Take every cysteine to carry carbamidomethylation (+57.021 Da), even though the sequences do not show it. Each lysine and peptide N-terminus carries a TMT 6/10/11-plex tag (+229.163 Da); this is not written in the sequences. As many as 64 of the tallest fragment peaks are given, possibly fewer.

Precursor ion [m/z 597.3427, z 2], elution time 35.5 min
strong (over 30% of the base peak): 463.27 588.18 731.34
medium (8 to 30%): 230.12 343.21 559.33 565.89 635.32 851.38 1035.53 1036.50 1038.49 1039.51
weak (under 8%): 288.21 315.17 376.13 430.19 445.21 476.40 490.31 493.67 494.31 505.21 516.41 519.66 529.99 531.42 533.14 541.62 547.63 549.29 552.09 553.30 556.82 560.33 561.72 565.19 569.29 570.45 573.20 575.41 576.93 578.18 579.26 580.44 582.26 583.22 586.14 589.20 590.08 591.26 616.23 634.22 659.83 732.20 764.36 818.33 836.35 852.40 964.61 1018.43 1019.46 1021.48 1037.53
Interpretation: LSEGDSK [0.99]
PTMs: only the fixed ones; Molecular formula: C45[13C]8H90N10[15N]2O18; Calculated mass: 1192.6705 Da; Precursor error: +0.3 ppm; Share of listed intensity explained: 59%; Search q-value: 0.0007; Source protein: Nuclear receptor coactivator 1 (Ncoa1, P70365); Species: Mus musculus; Precursor neutral mass: 1192.671 Da; Stretches of unproven order: G4-D5
Peaks accounted for: 588.18 = parent-H2O++, 463.27 = y2, 731.34 = b5, 851.38 = y6, 635.32 = y4, 559.33 = b3, 343.21 = b1, 430.19 = b2, 315.17 = a1, 764.36 = y5, 732.20 = b5 isotope, 852.40 = y6 isotope, 376.13 = y1, 818.33 = b6

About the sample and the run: Sample species: Mus musculus. The digest was prepared with trypsin. Acquisition details: instrument Orbitrap Fusion Lumos, fragmentation CID. Fragment tolerance: 0.5 m/z.